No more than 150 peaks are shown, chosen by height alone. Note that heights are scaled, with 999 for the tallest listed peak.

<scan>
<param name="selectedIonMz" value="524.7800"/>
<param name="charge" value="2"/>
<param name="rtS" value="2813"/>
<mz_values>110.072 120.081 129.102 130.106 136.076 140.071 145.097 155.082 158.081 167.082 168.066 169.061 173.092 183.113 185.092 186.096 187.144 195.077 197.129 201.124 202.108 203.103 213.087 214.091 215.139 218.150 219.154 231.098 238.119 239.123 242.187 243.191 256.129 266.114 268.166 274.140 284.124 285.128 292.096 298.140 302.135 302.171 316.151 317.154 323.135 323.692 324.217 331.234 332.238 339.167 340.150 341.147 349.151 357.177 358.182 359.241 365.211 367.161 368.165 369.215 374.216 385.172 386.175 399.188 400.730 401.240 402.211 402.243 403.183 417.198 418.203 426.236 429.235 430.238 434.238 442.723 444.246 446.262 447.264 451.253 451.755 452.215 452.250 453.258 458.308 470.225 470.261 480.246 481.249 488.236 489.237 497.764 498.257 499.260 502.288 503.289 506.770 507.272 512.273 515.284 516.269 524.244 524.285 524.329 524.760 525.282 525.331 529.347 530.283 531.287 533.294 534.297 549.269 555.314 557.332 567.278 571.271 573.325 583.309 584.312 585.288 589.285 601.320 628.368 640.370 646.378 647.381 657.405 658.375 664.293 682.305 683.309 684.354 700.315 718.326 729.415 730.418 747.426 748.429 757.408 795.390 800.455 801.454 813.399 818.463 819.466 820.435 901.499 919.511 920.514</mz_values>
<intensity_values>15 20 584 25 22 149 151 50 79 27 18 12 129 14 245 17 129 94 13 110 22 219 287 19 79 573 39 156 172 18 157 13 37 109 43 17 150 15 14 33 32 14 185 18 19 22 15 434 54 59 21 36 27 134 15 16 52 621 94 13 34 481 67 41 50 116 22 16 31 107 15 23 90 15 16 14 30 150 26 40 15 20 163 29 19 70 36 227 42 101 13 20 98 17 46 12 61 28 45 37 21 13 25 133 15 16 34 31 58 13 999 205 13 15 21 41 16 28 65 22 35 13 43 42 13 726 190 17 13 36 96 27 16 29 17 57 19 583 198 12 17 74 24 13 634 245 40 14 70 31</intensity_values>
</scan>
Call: ETATLSDIKA (99%)
Chemical formula: C44H77N11O18 | Mass error: +0.6 ppm | Intensity explained: 64% | Bonds covered: 8 of 9 | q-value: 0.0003 | Protein match: Alpha-actinin-4 (ACTN4, O43707) | Precursor neutral mass: 1047.545 Da | Stretches of unproven order: K9-A10
Peak annotations:
| m/z | ion |
|---|---|
| 218.15 | y(2)+ |
| 331.23 | y(3)+ |
| 446.26 | y(4)+ |
| 533.29 | y(5)+ |
| 646.38 | y(6)+ |
| 323.69 | y(6)++ |
| 747.43 | y(7)+ |
| 374.22 | y(7)++ |
| 818.46 | y(8)+ |
| 919.51 | y(9)+ |
| 231.10 | b(2)+ |
| 302.14 | b(3)+ |
| 403.18 | b(4)+ |
| 516.27 | b(5)+ |
| 718.33 | b(7)+ |
| 201.12 | y(2)-NH3+ |
| 429.24 | y(4)-NH3+ |
| 515.28 | y(5)-H2O+ |
| 628.37 | y(6)-H2O+ |
| 729.42 | y(7)-H2O+ |
| 365.21 | y(7)-H2O++ |
| 800.46 | y(8)-H2O+ |
| 400.73 | y(8)-H2O++ |
| 901.50 | y(9)-H2O+ |
| 451.25 | y(9)-H2O++ |
| 213.09 | b(2)-H2O+ |
| 284.12 | b(3)-H2O+ |
| 385.17 | b(4)-H2O+ |
| 498.26 | b(5)-H2O+ |
| 585.29 | b(6)-H2O+ |
| 700.32 | b(7)-H2O+ |
| 813.40 | b(8)-H2O+ |
| 203.10 | a(2)+ |
| 274.14 | a(3)+ |
| 145.10 | TA-CO internal |
| 155.08 | TA-H2O internal |
| 173.09 | TA internal |
| 187.14 | TL-CO internal |
| 197.13 | TL-H2O internal |
| 215.14 | TL internal |
| 242.19 | IK internal |
| 298.14 | LSD-H2O internal |
| 302.17 | TLS internal |
| 316.15 | LSD internal |
| 417.20 | TLSD internal |
| 444.25 | SDIK internal |
| 214.09 | b(2)-H2O+ isotope |
| 219.15 | y(2)+ isotope |
| 243.19 | IK internal isotope |
| 285.13 | b(3)-H2O+ isotope |
| 317.15 | LSD internal isotope |
| 332.24 | y(3)+ isotope |
| 386.18 | b(4)-H2O+ isotope |
| 418.20 | TLSD internal isotope |
| 430.24 | y(4)-NH3+ isotope |
| 447.26 | y(4)+ isotope |
| 451.76 | y(9)-H2O++ isotope |
| 499.26 | b(5)-H2O+ isotope |
| 534.30 | y(5)+ isotope |
| 647.38 | y(6)+ isotope |
| 730.42 | y(7)-H2O+ isotope |
| 748.43 | y(7)+ isotope |
| 801.45 | y(8)-H2O+ isotope |
| 819.47 | y(8)+ isotope |
| 920.51 | y(9)+ isotope |

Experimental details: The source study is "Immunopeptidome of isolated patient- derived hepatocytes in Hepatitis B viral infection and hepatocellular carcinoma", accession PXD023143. Origin (species): Homo sapiens. Recorded for this sample: extract: HLA-I bound peptides (immunoprecipitation). No digest: the peptides were measured without adding a protease. Spectra were recorded on Orbitrap Fusion Lumos using HCD fragmentation.